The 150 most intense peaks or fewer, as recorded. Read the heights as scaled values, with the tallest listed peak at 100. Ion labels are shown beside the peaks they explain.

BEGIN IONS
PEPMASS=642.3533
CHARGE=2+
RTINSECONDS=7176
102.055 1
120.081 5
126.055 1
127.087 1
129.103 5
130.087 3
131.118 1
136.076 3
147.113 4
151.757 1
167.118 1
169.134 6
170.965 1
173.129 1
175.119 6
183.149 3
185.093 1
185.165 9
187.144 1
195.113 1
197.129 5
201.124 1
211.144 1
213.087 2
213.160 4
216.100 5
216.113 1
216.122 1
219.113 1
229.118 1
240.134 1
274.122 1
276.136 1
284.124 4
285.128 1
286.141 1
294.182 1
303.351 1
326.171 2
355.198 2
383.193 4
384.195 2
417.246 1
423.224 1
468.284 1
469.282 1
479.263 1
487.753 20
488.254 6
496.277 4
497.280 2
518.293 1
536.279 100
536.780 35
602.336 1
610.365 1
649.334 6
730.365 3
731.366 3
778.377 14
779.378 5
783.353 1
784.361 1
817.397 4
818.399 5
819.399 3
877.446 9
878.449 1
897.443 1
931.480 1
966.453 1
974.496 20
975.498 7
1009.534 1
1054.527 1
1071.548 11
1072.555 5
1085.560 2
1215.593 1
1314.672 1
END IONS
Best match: none found
Measured neutral mass: 1282.692 Da

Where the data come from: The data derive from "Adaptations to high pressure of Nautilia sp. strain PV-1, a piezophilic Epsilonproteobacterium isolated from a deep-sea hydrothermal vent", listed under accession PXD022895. The sample was sourced from Nautilia sp. PV-1. Conditions of this sample: strain: PV-1; material: cells; genome: NZ_CP026530. Cleaved with trypsin. Measured on Q Exactive HF.